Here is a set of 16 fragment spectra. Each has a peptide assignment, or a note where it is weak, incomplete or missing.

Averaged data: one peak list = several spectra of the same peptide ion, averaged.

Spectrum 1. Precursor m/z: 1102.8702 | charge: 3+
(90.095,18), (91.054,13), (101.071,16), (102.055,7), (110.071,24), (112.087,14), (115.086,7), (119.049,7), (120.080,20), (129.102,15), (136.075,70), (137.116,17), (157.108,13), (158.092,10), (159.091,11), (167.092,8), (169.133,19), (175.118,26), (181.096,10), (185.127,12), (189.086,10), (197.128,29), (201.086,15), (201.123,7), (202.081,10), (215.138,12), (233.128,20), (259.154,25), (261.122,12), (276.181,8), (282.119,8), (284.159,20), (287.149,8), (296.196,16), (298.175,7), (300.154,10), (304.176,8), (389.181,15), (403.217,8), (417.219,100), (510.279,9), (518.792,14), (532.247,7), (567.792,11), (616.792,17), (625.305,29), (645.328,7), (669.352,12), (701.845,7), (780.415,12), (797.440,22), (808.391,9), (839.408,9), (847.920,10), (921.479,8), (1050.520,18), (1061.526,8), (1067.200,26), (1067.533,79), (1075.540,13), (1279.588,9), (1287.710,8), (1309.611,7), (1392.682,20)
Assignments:
y1 +R	175.118
y4 +GNA	417.219
y5 +D	532.247
y6 +L	645.328
y7 +Y	808.391
y8 +L	921.479
y9 +E	1050.520
y11 +ND	1279.588
y12 +I	1392.682
b2 +RF	304.176
b6	780.415
y1-H2O	157.108
y1-NH3	158.092
b2-NH3	287.149
a2	276.181
immonium Q	101.071
immonium E	102.055
immonium H	110.071
immonium R-NH3	112.087
immonium F	120.080
immonium Y	136.075
Peptide: RFPLHEM(ox)R(carb)DDVAFQIINDELYLDGNAR
Estimated probability: 0.90
Next best: none
Formula: C144H220N42O46S
Monoisotopic mass: 3305.5888 Da
Matched intensity: 39%
Bonds covered: 11 of 26
Order not shown by the fragments: R1-F2, P3-E6, M7-I15, N17-D18, G24-A26

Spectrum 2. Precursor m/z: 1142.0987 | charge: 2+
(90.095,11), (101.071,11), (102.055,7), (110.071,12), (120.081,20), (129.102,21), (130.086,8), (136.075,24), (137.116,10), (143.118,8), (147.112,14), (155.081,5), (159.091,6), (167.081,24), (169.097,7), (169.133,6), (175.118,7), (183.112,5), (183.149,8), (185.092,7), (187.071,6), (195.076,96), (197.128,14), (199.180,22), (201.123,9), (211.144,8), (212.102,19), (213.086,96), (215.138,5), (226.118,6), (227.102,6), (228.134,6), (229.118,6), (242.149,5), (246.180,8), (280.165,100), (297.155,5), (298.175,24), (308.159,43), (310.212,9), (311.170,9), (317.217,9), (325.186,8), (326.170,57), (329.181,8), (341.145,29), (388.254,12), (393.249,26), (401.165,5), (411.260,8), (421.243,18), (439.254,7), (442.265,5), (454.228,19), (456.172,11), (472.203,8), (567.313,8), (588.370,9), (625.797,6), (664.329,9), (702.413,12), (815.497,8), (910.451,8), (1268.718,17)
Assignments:
y1 +K	147.112
y2 +V	246.180
y3 +A	317.217
y4 +A	388.254
y6 +SL	588.370
y7 +N	702.413
y8 +L	815.497
y12	1268.718
b1 +(cam)-E	187.071
y1-H2O	129.102
y1-NH3	130.086
immonium E	102.055
Peptide: (cam)-EMLIADGIDPNELLNSLAAVK
Estimated probability: 0.70
Next best: E(cam)MLIADGIDPNELLNSLAAVK 0.05
The doubt is over which residue is modified.

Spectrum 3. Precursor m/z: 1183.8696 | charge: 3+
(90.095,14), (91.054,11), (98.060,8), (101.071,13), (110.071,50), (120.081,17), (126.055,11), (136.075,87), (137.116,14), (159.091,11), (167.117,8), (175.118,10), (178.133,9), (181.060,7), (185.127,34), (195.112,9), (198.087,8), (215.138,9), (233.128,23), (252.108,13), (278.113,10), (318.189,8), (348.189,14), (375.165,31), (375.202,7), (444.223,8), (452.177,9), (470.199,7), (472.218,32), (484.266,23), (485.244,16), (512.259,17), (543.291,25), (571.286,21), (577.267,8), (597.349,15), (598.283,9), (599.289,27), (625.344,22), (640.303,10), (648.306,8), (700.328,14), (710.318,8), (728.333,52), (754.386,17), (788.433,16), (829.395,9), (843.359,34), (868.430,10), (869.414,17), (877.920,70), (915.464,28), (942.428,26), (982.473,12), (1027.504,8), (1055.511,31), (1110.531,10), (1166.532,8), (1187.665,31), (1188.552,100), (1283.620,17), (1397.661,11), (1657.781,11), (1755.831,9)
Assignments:
y1 +R	175.118
b3 +LFN	375.202
b4 +H	512.259
b5 +L	625.344
b6 +E	754.386
b7 +N	868.430
b8 +N	982.473
b9 +Q	1110.531
b10 2+ +S	599.289
a4	484.266
a5	597.349
int. GGY	278.113
int. GGYP	375.165
immonium Q	101.071
immonium H	110.071
immonium F	120.081
immonium Y	136.075
Peptide: LFNHLENNQSQSN(deam)GGYPPYN(deam)VELVDENHYR
Estimated probability: 0.30
Next best: LFNHLENNQSQSN(deam)GGYPPYNVELVDEN(deam)HYR 0.25; LFNHLENNQSQ(deam)SN(deam)GGYPPYNVELVDENHYR 0.20
The doubt is over which residue is modified.

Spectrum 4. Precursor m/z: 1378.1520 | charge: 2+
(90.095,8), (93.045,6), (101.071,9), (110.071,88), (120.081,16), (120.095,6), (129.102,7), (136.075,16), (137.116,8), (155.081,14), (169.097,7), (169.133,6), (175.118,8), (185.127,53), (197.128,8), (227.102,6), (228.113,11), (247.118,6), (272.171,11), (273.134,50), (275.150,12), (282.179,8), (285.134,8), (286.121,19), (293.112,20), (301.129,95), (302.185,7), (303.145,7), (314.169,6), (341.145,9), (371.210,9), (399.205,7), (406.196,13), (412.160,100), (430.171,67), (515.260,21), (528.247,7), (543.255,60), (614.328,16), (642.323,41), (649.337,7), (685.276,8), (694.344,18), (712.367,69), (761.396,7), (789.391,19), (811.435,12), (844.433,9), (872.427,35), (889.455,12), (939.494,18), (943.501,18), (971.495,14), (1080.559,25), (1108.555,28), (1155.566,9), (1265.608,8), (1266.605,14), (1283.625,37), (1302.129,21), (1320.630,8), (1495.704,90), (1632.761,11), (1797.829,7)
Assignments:
b2 +HY	301.129
b3 +E	430.171
b4 +I	543.255
b5 +V	642.323
b6 +F	789.391
b3-H2O	412.160
a2	273.134
a4	515.260
a5	614.328
a6	761.396
int. PG	155.081
int. VP-CO	169.133
int. VP	197.128
int. PGM	286.121
int. YE	293.112
int. PDQ	341.145
int. PGMI	399.205
int. YEI	406.196
int. PGMIE	528.247
int. PDQSEQ	685.276
immonium Q	101.071
immonium H	110.071
immonium F	120.081
immonium Y	136.075
Peptide: HYEIVFM(cam)VHPDQSEQVPGMIER(cam)
Estimated probability: 0.35
Next best: HYEIVFMVHPDQSEQVPGM(cam)IER(cam) 0.15; HYEIVFMVH(cam)PDQSEQVPGMIER(cam) 0.05
The doubt is over which residue is modified.

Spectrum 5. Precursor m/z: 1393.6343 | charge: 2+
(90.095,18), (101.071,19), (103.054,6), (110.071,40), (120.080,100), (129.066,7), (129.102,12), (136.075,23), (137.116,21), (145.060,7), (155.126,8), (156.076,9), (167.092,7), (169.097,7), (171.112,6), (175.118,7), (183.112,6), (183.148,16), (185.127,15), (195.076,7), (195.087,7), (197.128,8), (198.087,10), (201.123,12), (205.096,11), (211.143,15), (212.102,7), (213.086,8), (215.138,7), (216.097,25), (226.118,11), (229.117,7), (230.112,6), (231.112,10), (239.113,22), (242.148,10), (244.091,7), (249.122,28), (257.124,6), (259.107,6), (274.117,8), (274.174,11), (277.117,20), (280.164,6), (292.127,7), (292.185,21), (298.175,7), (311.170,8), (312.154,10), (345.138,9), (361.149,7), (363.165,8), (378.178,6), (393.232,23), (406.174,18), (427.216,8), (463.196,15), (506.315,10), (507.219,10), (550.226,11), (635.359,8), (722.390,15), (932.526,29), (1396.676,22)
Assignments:
y12	1396.676
b2 +EF	277.117
b2-H2O	259.107
b3-H2O	406.174
b4-H2O	463.196
b5-H2O	550.226
a2	249.122
int. FGS-H2O	274.117
int. PLS-H2O	280.164
int. FGS	292.127
int. PLS	298.175
int. PLSE	427.216
immonium Q	101.071
immonium H	110.071
immonium F	120.080
Peptide: EFFGSSQLSQ(deam)FMDQNNPLSEITHK(deam)
Estimated probability: 0.30
Next best: EFFGSSQ(deam)LSQFMDQNNPLSEITHK(deam) 0.25
The doubt is over which residue is modified.

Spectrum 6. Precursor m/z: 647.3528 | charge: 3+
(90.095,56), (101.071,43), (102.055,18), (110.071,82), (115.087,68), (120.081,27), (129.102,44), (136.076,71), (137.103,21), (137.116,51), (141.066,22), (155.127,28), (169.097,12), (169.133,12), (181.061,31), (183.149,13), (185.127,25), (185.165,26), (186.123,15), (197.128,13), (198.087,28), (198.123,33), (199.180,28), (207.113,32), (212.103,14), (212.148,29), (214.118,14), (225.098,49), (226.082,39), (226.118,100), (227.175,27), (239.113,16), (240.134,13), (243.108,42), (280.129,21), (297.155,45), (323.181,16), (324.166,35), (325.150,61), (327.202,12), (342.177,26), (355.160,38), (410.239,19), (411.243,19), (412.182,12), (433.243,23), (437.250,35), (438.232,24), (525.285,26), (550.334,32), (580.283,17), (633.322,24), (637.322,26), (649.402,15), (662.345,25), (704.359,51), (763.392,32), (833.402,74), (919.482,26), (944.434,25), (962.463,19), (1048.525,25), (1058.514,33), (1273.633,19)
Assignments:
y1 +K(+8)	155.127
y2 +G	212.148
y4 +AQ	411.243
y5 +N	525.285
y6 +H	662.345
y7 +T	763.392
y9 +GV	919.482
y10 +E	1048.525
y12 +PQ	1273.633
y12 2+	637.322
b2 +QN	243.108
b3 +V	342.177
y1-H2O	137.116
y3-NH3	323.181
y11-NH3 2+	580.283
b2-H2O	225.098
b2-NH3	226.082
b3-H2O	324.166
b3-NH3	325.150
b4-H2O	437.250
b4-NH3	438.232
b5-H2O	550.334
b6-H2O	649.402
a1	101.071
int. NVL	327.202
int. PQE	355.160
int. PQEG	412.182
immonium E	102.055
immonium H	110.071
Peptide: QNVLLVPQEGVTHNAQGK(+8)
Estimated probability: 0.99
Next best: none
Formula: C77[13C]6H138N24[15N]2O27
Monoisotopic mass: 1939.0367 Da
Matched intensity: 45%
Bonds covered: 11 of 17
Order not shown by the fragments: Q1-N2, L4-V6, P7-Q8, G10-V11, A15-Q16

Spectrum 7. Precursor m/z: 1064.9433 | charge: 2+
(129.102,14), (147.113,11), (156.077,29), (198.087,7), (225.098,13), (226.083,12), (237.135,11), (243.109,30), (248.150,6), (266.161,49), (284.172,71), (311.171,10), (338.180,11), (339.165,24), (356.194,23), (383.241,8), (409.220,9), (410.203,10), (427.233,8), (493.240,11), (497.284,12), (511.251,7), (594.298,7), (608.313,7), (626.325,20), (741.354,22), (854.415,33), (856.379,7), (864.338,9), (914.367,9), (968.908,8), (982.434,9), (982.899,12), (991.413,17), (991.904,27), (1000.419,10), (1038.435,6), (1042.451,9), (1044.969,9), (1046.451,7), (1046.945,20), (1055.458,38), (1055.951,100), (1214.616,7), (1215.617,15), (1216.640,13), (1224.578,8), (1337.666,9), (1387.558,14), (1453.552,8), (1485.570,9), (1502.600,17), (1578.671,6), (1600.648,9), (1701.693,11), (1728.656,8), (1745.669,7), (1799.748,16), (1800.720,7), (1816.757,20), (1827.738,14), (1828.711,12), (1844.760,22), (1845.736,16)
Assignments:
y1 +K	147.113
y2 +H	284.172
y3 +V	383.241
y4 +N	497.284
y5 +E	626.325
y6 +D	741.354
y7 +D	856.379
y8 +W	1042.451
b2 +QN	243.109
b3 +L	356.194
b4 +A	427.233
b15	1845.736
b16 2+ +H	991.904
y1-H2O	129.102
y2-H2O	266.161
y5-H2O	608.313
b2-H2O	225.098
b2-NH3	226.083
b3-H2O	338.180
b3-NH3	339.165
b4-H2O	409.220
b4-NH3	410.203
b5-NH3	511.251
b12-H2O	1485.570
b14-H2O	1728.656
b15-NH3	1828.711
b16-H2O 2+	982.899
precursor-H2O 2+	1055.951
int. VH	237.135
Peptide: QNLATFCQT(ph)WDDENVHK
Estimated probability: 0.75
Next best: QNLAT(ph)FCQTWDDENVHK 0.20
The doubt is over which residue is modified.

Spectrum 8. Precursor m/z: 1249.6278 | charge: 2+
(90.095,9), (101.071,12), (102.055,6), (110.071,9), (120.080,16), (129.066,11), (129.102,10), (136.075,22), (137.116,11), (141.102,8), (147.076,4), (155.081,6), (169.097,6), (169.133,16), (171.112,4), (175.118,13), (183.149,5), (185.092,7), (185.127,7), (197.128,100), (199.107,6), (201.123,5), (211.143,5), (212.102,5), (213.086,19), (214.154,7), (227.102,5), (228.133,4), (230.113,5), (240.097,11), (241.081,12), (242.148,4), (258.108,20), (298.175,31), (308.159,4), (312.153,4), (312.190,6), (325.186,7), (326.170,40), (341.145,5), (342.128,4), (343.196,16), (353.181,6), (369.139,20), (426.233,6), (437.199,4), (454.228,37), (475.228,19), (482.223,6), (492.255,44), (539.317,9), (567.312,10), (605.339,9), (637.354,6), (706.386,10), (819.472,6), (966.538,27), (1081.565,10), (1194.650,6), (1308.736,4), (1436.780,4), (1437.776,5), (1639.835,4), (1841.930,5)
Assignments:
y1 +R	175.118
y4 +PGY	492.255
y5 +L	605.339
y6 +T	706.386
y7 +L	819.472
y8 +F	966.538
y9 +D	1081.565
y10 +I	1194.650
y12 +EL	1436.780
y4-NH3	475.228
int. TLP	312.190
int. QIT-H2O	325.186
int. QIT	343.196
immonium Q	101.071
immonium E	102.055
immonium F	120.080
immonium Y	136.075
y12 M+1	1437.776
Peptide: LM(carb)EQITTSDELIDFLTLPGYR
Estimated probability: 0.90
Next best: none
Formula: C111H176N26O37S
Monoisotopic mass: 2497.2410 Da
Matched intensity: 31%
Bonds covered: 9 of 20
Order not shown by the fragments: L1-D9, E10-L11, P18-Y20

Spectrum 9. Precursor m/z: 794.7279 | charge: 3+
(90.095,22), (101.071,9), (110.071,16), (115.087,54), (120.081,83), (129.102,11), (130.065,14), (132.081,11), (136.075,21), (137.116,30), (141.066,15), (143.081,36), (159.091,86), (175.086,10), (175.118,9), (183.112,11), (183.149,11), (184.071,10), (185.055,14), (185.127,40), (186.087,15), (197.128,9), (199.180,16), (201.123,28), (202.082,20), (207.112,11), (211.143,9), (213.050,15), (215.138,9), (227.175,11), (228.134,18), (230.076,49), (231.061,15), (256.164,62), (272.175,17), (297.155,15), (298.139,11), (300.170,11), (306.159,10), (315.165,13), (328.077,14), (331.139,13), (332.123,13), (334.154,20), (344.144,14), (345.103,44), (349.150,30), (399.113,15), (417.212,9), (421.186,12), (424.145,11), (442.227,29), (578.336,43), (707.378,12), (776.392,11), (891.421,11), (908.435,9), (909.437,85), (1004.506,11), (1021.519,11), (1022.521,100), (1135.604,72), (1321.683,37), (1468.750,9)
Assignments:
y1 +R(+10)	185.127
y2 +A	256.164
y4 +GE	442.227
y5 +K(+8)	578.336
y6 +E	707.378
y8 +DS	909.437
y9 +L	1022.521
y10 +L	1135.604
y11 +W	1321.683
y12 +F	1468.750
b2 +AA	143.081
y8-H2O	891.421
y9-H2O	1004.506
a2	115.087
int. NS-H2O	184.071
int. AN	186.087
int. LL-CO	199.180
int. NS	202.082
int. LL	227.175
int. LN	228.134
int. ND	230.076
int. DD	231.061
int. WL-CO	272.175
int. LNS-H2O	297.155
int. WL	300.170
int. FW-CO	306.159
int. LNS	315.165
int. NSF-H2O	331.139
int. FW	334.154
int. DDL	344.144
int. NDD	345.103
int. NSF	349.150
int. SFW	421.186
immonium F	120.081
immonium W	159.091
Peptide: AANDDLLNSFWLLDSEK(+8)GEAR(+10)
Estimated probability: 0.99
Next best: none
Formula: C91[13C]12H158N22[15N]6O36
Monoisotopic mass: 2381.1618 Da
Matched intensity: 74%
Bonds covered: 11 of 20
Order not shown by the fragments: N3-S9, D14-S15, G18-E19

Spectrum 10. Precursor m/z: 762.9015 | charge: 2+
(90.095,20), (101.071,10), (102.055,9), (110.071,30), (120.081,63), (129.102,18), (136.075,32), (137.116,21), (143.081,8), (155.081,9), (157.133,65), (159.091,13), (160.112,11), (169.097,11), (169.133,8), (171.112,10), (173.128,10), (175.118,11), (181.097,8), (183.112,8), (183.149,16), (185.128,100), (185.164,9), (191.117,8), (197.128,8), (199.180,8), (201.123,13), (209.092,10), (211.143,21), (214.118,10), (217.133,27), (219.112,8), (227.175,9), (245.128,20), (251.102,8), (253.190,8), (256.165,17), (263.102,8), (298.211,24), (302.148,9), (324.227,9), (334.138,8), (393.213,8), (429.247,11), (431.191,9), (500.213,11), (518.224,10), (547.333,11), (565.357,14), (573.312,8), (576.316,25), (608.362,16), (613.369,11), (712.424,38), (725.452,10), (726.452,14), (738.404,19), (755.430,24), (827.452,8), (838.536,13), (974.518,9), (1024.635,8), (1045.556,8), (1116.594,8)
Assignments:
immonium F	120.081
Peptide: (carb)-ALLAAFDFPFR(carb)K(carb)
Estimated probability: 0.60
Next best: none

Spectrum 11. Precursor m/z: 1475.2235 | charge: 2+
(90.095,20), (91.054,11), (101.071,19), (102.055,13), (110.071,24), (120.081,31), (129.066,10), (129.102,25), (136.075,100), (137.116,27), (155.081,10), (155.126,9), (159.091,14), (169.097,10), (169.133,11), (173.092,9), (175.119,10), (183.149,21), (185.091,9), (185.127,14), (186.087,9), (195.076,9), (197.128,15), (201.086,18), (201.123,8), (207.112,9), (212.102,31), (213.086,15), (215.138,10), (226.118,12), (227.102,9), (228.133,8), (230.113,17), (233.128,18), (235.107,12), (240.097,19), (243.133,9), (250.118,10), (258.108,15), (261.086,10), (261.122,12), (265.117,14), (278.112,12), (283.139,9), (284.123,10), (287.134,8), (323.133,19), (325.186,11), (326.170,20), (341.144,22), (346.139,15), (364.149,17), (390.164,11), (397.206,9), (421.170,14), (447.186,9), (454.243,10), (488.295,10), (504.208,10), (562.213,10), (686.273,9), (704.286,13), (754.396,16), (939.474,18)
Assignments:
y1 +K(+8)	155.126
y4 +GLY	488.295
y6 +HE	754.396
y8 +GQ	939.474
b2 +EA	201.086
b3 +Y	364.149
y1-H2O	137.116
b3-H2O	346.139
b6-H2O	704.286
a1	102.055
a2	173.092
int. YEQ	421.170
immonium Q	101.071
immonium H	110.071
immonium Y	136.075
immonium W	159.091
Peptide: EAYEQTLPLLSEYSTWVGQHEGLYK(+8)
Estimated probability: 0.90
Next best: none
Formula: C129[13C]6H197N29[15N]2O43
Monoisotopic mass: 2948.4324 Da
Matched intensity: 35%
Bonds covered: 6 of 24
Order not shown by the fragments: E1-A2, E4-V17, G18-Q19, H20-E21, G22-Y24

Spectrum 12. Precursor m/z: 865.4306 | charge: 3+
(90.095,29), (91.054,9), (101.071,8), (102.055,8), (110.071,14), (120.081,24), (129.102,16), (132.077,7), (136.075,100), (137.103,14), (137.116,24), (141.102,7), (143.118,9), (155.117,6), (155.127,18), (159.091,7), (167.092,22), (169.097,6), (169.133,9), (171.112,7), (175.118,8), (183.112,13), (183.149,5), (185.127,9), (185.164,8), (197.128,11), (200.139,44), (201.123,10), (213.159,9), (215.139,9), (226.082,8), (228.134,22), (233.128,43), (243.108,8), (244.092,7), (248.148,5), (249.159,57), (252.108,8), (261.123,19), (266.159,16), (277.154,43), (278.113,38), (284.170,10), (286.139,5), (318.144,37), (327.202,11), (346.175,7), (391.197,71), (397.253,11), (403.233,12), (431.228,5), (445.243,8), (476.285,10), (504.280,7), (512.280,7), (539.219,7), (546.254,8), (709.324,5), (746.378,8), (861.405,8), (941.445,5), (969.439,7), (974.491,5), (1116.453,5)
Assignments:
b2 +LY	277.154
b3 +N	391.197
b4 +I	504.280
y1-H2O	129.102
a2	249.159
a4	476.285
int. GID	286.139
int. PYG	318.144
int. NIV	327.202
int. PYGI	431.228
int. PYGID	546.254
immonium E	102.055
immonium H	110.071
immonium Y	136.075
Peptide: LYNIVPYGIDATGH(cam)IDYAD(cam)LEK
Estimated probability: 0.20
Next best: LYNIVPYGIDATGH(cam)IDYADLE(cam)K 0.15; LYNIVPYGIDATGH(cam)ID(cam)YADLEK 0.05
The doubt is over which residue is modified.

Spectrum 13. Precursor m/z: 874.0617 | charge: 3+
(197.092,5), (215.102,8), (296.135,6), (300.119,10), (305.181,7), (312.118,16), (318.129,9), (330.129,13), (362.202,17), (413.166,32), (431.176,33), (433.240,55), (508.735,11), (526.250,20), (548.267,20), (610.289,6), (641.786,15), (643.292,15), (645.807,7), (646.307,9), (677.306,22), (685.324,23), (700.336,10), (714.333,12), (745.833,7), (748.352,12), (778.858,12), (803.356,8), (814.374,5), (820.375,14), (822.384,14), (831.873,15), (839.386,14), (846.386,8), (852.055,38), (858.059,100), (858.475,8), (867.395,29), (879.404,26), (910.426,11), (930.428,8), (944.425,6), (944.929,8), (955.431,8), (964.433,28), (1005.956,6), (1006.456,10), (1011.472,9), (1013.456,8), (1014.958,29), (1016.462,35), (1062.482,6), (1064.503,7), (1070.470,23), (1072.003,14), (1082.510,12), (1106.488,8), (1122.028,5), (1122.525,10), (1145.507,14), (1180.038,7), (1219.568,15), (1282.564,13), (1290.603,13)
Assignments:
y3 +GTK	305.181
y4 +G	362.202
y5 +A	433.240
y6 +D	548.267
y7 +H	685.324
y8 +H	822.384
y9 +G	879.404
y10 +H	1016.462
y10 2+	508.735
y11 +E	1145.507
y12 +H	1282.564
y12 2+	641.786
y13 2+ +A	677.306
y14 2+ +H	745.833
y16 2+ +TA	831.873
y17 2+ +A	867.395
int. TDT-H2O	300.119
int. TDT	318.129
Peptide: M(ox)ATDTLTHATAHAHEHGHHDAGGTK
Estimated probability: 0.98
Next best: none
Formula: C107H162N38O38S
Monoisotopic mass: 2619.1633 Da
Matched intensity: 34%
Bonds covered: 14 of 24
Order not shown by the fragments: M1-H8, T10-A11, G23-K25

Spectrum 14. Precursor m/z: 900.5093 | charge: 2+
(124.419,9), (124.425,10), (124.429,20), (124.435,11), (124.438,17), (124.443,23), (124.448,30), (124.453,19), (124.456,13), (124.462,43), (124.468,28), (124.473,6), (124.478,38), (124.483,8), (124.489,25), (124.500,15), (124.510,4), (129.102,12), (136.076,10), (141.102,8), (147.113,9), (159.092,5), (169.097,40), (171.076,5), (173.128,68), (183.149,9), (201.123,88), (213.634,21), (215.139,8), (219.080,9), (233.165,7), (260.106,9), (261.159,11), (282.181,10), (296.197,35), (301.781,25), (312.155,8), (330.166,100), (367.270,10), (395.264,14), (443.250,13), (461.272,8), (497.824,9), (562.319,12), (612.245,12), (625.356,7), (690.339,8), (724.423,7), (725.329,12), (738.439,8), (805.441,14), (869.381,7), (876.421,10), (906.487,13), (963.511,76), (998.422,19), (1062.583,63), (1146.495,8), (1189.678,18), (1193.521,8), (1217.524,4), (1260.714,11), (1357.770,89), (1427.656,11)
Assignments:
y1 +K	147.113
y4 +SQV	461.272
y5 +T	562.319
y8 +GSV	805.441
y9 +T	906.487
y10 +G	963.511
y11 +V	1062.583
y12 +I(me)	1189.678
y13 +A	1260.714
y14 +P	1357.770
b2 +SL	201.123
b3 +E	330.166
b4 +L	443.250
b7 +PAI(me)	738.439
y1-H2O	129.102
b3-H2O	312.155
a2	173.128
int. PA-CO	141.102
int. PA	169.097
int. LPA	282.181
int. PAI(me)	296.197
int. PAI(me)V	395.264
Peptide: SLELPAI(me)VGTGSVTSQVK
Estimated probability: 0.99
Next best: none
Formula: C79H138N20O27
Monoisotopic mass: 1799.0040 Da
Matched intensity: 56%
Bonds covered: 12 of 17
Order not shown by the fragments: S1-L2, G11-V13, S15-V17

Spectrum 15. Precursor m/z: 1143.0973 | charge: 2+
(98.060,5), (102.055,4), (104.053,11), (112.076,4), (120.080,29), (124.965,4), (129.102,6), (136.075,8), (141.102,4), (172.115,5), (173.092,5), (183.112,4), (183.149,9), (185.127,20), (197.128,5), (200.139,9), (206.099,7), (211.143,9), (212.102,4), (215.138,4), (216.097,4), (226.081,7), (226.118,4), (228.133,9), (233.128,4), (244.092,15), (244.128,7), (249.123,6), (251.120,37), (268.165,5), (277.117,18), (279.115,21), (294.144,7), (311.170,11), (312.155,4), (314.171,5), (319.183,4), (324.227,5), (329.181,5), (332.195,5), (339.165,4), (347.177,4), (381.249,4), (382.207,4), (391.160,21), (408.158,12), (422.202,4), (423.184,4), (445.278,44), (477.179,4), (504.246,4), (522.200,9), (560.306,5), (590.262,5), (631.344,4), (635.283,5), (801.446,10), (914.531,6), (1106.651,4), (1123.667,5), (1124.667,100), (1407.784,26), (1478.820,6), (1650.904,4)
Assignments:
y1 +R(+10)	185.127
y2 +F	332.195
y3 +L	445.278
y4 +D	560.306
y5 +A	631.344
y7 +GL	801.446
y8 +L	914.531
y10 +PI	1124.667
y13 +PAD	1407.784
y14 +A	1478.820
y16 +TA	1650.904
b2 +MF	279.115
b3 +E	408.158
b4 +N	522.200
b5 +I	635.283
y10-H2O	1106.651
a2	251.120
int. TA	173.092
int. PI-CO	183.149
int. IT-H2O	197.128
int. NI-CO	200.139
int. PI	211.143
int. IT	215.138
int. EN-CO	216.097
int. EN-H2O	226.081
int. TAA-H2O	226.118
int. NI	228.133
int. EN	244.092
int. TAA	244.128
int. FE-CO	249.123
int. FE	277.117
int. AAPA	311.170
int. PIL	324.227
int. NIT	329.181
int. PILG	381.249
int. FEN	391.160
int. FENI	504.246
immonium E	102.055
immonium M	104.053
immonium F	120.080
Peptide: MFENITAAPADPILGLADLFR(+10)
Estimated probability: 0.99
Next best: none
Formula: C98[13C]6H163N21[15N]4O30S
Monoisotopic mass: 2284.1801 Da
Matched intensity: 83%
Bonds covered: 14 of 20
Order not shown by the fragments: M1-F2, T6-A7, P9-D11, P12-I13, G15-L16

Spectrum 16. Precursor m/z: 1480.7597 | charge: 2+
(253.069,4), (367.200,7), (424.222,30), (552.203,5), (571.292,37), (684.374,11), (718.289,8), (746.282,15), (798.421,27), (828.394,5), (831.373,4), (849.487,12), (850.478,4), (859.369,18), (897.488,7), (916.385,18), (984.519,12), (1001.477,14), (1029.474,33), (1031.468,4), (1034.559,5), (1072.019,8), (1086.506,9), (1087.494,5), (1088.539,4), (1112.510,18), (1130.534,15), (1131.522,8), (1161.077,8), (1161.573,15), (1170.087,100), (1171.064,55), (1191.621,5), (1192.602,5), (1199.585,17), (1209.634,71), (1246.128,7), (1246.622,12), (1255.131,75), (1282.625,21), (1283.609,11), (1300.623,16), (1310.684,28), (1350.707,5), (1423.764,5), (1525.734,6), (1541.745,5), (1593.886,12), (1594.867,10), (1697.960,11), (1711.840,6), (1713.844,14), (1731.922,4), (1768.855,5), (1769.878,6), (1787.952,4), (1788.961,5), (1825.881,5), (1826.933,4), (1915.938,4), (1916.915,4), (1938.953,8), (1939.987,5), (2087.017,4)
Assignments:
y3 +GYK	367.200
y4 +G	424.222
y5 +F	571.292
y6 +I	684.374
y7 +N	798.421
y8 +V	897.488
y9 +S	984.519
y11 +PQ	1209.634
y12 +T	1310.684
y13 +L	1423.764
y15 +LG	1593.886
y17 +GH	1787.952
y25 2+	1350.707
y11-H2O	1191.621
y11-NH3	1192.602
b8-CH4SO	850.478
y15 M+1	1594.867
y17 M+1	1788.961
Peptide: M(ox)LTERAVPVC(cam)GHLGLTPQSVNIFGGYK
Estimated probability: 0.99
Next best: none
Formula: C131H210N36O38S2
Monoisotopic mass: 2959.5048 Da
Matched intensity: 31%
Bonds covered: 13 of 26
Order not shown by the fragments: M1-L2, T3-C10, G11-H12, L13-G14, P17-Q18, G25-K27

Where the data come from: Sample from Escherichia coli. Dissociation method: HCD.